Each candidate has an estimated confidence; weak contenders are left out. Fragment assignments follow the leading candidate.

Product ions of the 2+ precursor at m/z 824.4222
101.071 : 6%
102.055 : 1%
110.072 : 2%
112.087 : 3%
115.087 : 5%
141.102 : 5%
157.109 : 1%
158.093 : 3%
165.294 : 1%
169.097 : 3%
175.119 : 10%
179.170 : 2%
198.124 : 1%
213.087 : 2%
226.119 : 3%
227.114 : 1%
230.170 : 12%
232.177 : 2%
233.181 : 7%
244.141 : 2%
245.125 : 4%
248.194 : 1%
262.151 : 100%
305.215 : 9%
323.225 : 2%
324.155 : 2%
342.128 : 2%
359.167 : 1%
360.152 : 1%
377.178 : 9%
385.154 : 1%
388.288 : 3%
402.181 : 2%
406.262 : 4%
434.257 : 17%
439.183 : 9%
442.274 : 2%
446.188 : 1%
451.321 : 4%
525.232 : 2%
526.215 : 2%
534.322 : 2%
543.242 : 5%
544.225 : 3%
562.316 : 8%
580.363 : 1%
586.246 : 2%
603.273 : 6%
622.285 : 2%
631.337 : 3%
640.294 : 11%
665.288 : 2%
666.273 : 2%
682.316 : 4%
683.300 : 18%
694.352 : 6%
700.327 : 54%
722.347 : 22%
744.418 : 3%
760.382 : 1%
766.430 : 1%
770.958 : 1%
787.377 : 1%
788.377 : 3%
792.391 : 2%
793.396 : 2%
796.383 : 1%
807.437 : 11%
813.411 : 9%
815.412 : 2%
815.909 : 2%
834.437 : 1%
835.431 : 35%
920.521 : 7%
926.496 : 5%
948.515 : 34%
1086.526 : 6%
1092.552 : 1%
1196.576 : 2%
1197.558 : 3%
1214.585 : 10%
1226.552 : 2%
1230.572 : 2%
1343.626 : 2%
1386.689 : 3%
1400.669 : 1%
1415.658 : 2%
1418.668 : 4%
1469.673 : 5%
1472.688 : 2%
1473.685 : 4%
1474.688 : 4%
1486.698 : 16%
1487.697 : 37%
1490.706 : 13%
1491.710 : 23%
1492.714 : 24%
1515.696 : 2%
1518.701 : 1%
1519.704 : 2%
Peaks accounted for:
- y2, 262.151
- y6, 700.327
- b4, 835.431
- b5, 948.515
- b3, 722.347
- y6-NH3, 683.300
- b1, 434.257
- a4, 807.437
- y1, 175.119
- y10, 1214.585
- tag ion, 305.215
- y3, 377.178
- y7, 813.411
- PPED internal, 439.183
- b2, 562.316
- a5, 920.521
- a3, 694.352
- y9, 1086.526
- Imm-Q, 101.071
- y5, 603.273
- y8, 926.496
- y2-NH3, 245.125
- a1, 406.262
- y6-H2O, 682.316
- y1-NH3, 158.093
- y10-NH3, 1197.558
- Imm-R-NH3, 112.087
- b9, 1386.689
- y5-NH3, 586.246
- parent-NH3²⁺, 815.909
- PPE internal, 324.155
- PPEDS internal, 526.215
- QC(cam)L internal, 402.181
- y2-H2O, 244.141
- a2, 534.322
- parent-H2O²⁺, 815.412
- PED internal, 342.128
- y10-H2O, 1196.576
- y3-NH3, 360.152
- y3-H2O, 359.167
- Imm-E, 102.055
- y7-NH3, 796.383
- y1-H2O, 157.109
Potential peptides: {"(tmtpro)-EQC(cam)LLPPEDSR": "confident"}
Elemental formula: C63[13C]7H115N17[15N]2O24S | Monoisotopic mass: 1646.8259 Da | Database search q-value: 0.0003

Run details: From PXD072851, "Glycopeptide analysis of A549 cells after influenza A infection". Experimental condition: organism: Homo sapiens; influenza A virus; strain: A549; material: cells; fraction: F13. Cleaved with trypsin. The spectra were recorded with HCD fragmentation.